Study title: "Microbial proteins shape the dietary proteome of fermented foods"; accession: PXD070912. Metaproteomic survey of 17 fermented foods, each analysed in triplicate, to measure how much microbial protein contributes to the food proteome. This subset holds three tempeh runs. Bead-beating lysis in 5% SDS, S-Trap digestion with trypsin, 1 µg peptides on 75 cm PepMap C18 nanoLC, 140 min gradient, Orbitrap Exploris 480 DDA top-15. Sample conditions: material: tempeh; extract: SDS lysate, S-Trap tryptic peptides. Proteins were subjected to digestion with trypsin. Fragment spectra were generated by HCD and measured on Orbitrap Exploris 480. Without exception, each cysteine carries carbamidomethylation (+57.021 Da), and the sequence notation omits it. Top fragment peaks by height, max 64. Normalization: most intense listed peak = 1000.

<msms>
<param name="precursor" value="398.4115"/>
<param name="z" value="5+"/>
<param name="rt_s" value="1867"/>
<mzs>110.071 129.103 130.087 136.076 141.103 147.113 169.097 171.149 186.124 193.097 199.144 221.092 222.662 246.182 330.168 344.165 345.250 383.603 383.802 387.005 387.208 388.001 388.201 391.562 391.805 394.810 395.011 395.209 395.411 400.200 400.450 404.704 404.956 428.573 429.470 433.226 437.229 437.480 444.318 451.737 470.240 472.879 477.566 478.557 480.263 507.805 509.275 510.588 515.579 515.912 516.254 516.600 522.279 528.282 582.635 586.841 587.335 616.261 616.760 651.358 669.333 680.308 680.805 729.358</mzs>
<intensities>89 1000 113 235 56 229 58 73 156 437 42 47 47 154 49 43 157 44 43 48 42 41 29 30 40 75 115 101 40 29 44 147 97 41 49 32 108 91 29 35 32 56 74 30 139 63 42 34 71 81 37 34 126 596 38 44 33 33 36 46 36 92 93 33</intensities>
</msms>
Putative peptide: GKGYGSHESAGGRGDKVVVK (confidence 0.99)
Molecular formula: C84H138N28O28 | Calculated monoisotopic mass: 1987.0235 Da | Precursor mass error: -1.2 ppm | Matched intensity: 73% | Neutral mass: 1987.021 Da | Order taken from the database: S9-A10, G11-D15
Ions assigned: 110.071 [immonium H] | 129.103 [y1-H2O+] | 130.087 [y1-NH3+] | 136.076 [immonium Y] | 147.113 [y1+] | 169.097 [b2-NH3+] | 171.149 [internal VV-CO] | 186.124 [b2+] | 193.097 [internal GY-CO] | 199.144 [internal VV] | 221.092 [internal GY] | 222.662 [y4++] | 246.182 [y2+] | 344.165 [b7++] | 345.250 [y3+] | 387.005 [y19^5] | 387.208 [y19^5 M+1] | 388.201 [b4-H2O+] | 391.562 [y12+++] | 394.810 [precursor-H2O^5] | 395.011 [precursor-NH3^5] | 395.209 [precursor-NH3^5 M+1] | 395.411 [precursor-NH3^5 M+2] | 444.318 [y4+] | 472.879 [b15+++] | 480.263 [y14+++] | 507.805 [y10++] | 509.275 [y15+++] | 515.579 [b16+++] | 515.912 [b16+++ M+1] | 528.282 [y16+++] | 582.635 [y17+++] | 586.841 [y12++] | 651.358 [y13++]